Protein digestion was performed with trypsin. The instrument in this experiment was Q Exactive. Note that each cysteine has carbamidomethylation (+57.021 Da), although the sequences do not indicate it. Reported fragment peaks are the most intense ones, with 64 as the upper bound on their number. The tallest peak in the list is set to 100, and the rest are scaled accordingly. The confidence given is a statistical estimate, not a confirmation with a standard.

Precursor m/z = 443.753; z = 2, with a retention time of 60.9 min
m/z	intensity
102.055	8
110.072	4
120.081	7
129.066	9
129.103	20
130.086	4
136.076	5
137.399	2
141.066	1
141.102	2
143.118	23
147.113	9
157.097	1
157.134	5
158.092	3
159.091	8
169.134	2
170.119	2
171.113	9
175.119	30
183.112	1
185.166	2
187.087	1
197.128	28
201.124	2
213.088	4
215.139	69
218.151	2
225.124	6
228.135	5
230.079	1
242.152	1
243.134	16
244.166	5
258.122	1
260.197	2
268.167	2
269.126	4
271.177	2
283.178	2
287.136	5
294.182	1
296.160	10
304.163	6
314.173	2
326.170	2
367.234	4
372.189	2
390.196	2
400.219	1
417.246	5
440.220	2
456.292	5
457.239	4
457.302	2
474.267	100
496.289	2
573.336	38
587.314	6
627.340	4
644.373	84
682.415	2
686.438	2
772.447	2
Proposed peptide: EIAVGLER
Posterior probability: 0.99
Chemical formula: C38H67N11O13
Theoretical neutral mass: 885.4920 Da
Share of listed intensity explained: 75%
Backbone bonds with an ion: 6 of 7
Labelled peaks:
175.12 y1 +R
304.16 y2 +E
417.25 y3 +L
474.27 y4 +G
573.34 y5 +V
644.37 y6 +A
243.13 b2 +EI
314.17 b3 +A
158.09 y1-NH3
287.14 y2-NH3
400.22 y3-NH3
457.24 y4-NH3
627.34 y6-NH3
225.12 b2-H2O
296.16 b3-H2O
102.06 a1
215.14 a2
129.10 internal-VG-CO
143.12 internal-AV-CO
157.10 internal-VG
171.11 internal-AV
228.14 internal-AVG